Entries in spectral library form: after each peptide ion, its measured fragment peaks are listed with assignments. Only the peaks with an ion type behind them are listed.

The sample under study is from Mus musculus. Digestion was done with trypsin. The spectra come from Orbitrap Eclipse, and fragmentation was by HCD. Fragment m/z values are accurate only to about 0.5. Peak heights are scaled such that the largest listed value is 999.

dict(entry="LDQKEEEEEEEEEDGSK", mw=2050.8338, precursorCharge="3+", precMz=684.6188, peakList=[(201.24, 385, "a(2)"), (229.17, 406, "b(2)"), (234.11, 170, "y(2)"), (291.17, 556, "y(3)"), (388.19, 233, "y(4)-H2O"), (406.19, 322, "y(4)"), (436.71, 161, "b(7)++"), (501.34, 184, "b(8)++"), (535.24, 660, "y(5)"), (565.69, 178, "b(9)++"), (596.35, 182, "b(5)-H2O"), (614.38, 157, "b(5)"), (630.60, 219, "b(10)++"), (646.29, 261, "y(6)-H2O or y(11)-H2O++"), (664.30, 929, "y(6)"), (678.52, 987, "precursor-H2O+++"), (743.33, 178, "b(6)"), (759.38, 186, "b(12)++"), (775.39, 213, "y(13)-H2O++ or y(7)-H2O"), (793.25, 999, "y(7)"), (848.36, 240, "y(14)++"), (872.39, 403, "b(7)"), (912.55, 196, "y(15)++"), (922.46, 870, "y(8)"), (961.00, 231, "y(16)-H2O++"), (969.92, 655, "y(16)++"), (983.39, 224, "b(8)-H2O"), (1001.38, 366, "b(8)"), (1051.34, 397, "y(9)")])
Match probability: 99%